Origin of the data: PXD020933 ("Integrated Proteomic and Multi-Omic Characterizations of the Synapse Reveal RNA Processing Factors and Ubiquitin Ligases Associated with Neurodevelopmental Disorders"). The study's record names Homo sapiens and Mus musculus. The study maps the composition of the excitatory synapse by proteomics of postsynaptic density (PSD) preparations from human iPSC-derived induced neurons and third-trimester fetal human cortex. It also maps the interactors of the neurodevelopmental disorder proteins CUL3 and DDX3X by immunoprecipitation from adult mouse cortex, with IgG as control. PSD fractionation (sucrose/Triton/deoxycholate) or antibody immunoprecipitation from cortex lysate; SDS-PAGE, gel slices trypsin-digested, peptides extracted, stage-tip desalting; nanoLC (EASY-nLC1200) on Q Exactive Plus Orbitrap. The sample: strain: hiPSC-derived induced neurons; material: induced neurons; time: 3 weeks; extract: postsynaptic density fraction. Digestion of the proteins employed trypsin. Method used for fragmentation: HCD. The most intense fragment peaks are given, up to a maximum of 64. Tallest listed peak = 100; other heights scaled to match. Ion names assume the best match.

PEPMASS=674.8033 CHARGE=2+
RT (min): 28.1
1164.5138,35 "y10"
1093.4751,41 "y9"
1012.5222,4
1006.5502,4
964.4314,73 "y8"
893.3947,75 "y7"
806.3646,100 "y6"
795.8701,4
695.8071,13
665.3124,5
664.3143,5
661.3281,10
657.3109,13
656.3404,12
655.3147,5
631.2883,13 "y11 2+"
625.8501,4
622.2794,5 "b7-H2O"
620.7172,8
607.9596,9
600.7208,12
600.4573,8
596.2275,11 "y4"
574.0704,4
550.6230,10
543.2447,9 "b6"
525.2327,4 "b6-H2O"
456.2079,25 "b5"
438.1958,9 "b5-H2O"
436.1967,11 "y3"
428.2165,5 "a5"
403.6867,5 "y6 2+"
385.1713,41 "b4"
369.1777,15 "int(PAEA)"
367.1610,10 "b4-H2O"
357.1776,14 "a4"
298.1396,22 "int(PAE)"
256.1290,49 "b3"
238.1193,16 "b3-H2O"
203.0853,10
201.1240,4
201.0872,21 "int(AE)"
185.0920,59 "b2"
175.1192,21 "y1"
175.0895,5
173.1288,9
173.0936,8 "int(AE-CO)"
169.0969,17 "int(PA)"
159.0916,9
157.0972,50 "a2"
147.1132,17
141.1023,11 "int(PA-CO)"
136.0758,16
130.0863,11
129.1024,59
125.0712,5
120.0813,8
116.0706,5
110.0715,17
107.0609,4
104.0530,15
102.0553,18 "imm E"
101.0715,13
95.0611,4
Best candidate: SPAEASPIC[Carbamidomethyl]TC[Carbamidomethyl]R
Assignment confidence: firm
Modified residues: carbamidomethylation on C9 and carbamidomethylation on C11 | Formula: C53H89N17O20S2 | Calculated monoisotopic mass: 1347.5911 Da | Share of listed intensity explained: 70% | Residues the ladder does not order: P7-I8, T10-C11